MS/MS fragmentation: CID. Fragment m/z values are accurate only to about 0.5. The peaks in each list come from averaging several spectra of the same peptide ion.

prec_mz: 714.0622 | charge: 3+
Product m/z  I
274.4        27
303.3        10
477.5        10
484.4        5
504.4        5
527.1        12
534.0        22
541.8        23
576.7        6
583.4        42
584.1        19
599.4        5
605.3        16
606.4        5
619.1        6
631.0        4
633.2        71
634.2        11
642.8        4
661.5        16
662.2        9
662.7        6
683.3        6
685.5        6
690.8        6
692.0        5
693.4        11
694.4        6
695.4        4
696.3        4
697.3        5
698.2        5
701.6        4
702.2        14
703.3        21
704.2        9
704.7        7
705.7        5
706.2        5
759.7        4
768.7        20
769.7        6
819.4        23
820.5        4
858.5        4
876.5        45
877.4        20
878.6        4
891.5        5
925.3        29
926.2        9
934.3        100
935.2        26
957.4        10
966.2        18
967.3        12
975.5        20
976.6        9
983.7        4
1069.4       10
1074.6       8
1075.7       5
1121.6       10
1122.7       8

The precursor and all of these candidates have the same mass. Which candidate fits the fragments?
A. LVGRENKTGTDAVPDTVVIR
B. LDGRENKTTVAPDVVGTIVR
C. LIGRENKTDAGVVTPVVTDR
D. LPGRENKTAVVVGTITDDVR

D.

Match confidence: 0.99
Labelled peaks:
303.3 y5 2+
484.4 b9 2+
534.0 b10 2+
583.4 b11 2+
605.3 y5
606.4 y5 iso1
633.2 b12 2+
661.5 b13 2+
768.7 b15 2+
819.4 y7
820.5 y7 iso1
858.5 y8-H2O
876.5 y8 or b17 2+
934.3 b18 2+
975.5 y9
976.6 y9 iso1
983.7 b19 2+
1074.6 y10
1075.7 y10 iso1